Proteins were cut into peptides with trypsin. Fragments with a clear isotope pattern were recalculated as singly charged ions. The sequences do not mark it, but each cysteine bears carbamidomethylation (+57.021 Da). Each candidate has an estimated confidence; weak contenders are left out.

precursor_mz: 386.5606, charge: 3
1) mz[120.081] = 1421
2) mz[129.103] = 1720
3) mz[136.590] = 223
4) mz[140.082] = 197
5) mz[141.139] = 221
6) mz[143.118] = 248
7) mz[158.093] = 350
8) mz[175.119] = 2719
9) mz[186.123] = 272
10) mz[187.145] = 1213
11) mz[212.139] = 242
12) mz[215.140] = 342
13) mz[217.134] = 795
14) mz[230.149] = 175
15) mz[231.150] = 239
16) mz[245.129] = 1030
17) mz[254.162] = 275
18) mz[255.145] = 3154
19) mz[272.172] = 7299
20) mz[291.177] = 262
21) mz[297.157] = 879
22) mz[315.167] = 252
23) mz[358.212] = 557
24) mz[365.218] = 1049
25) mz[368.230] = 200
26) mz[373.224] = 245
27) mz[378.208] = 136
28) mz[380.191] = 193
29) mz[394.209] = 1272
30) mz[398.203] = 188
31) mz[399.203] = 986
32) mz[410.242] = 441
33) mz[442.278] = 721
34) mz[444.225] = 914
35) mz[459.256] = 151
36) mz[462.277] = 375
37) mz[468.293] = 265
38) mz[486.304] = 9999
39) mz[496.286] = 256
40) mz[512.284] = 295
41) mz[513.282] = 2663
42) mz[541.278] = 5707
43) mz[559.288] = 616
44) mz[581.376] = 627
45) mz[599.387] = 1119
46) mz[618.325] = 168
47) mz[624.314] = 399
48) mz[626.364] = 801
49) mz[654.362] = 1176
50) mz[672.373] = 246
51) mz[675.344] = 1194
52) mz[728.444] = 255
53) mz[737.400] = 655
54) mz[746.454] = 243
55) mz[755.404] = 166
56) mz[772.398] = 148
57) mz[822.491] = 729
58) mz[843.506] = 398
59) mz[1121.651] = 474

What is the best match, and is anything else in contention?
1. EGKPFLTLPR	very strong, 99%

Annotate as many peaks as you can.
486.304 is y4+; 272.172 is y2+; 541.278 is b5-H2O+; 255.145 is y2-NH3+; 175.119 is y1+; 120.081 is imm F; 394.209 is b4-H2O+; 187.145 is internal LT-CO; 654.362 is b6-H2O+; 599.387 is y5+; 365.218 is y6-NH3++; 245.129 is internal PF; 297.157 is b3-H2O+; 217.134 is internal PF-CO; 581.376 is y5-H2O+; 559.288 is b5+; 358.212 is internal PFL; 843.506 is y7+; 158.093 is y1-NH3+; 215.140 is internal LT; 254.162 is y2-H2O+; 186.123 is internal GK; 468.293 is y4-H2O+; 728.444 is y6-H2O+; 315.167 is b3+; 672.373 is b6+; 373.224 is internal KPF; 746.454 is y6+; 136.590 is y2++; 368.230 is y3-NH3+; 755.404 is b7-H2O+; 378.208 is b7-H2O++

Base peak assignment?
At m/z 486.304 the ion is y4+, which denotes the last 4 residues (TLPR), charge 1+.

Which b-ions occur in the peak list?
b3, b5 and b6.

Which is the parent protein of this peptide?
Tenascin-like isoform X1 (LOC113507201, A0A7E5WYC5, Trichoplusia ni), residues 292 to 301.

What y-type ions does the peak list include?
y1, y2, y4, y5, y6 and y7.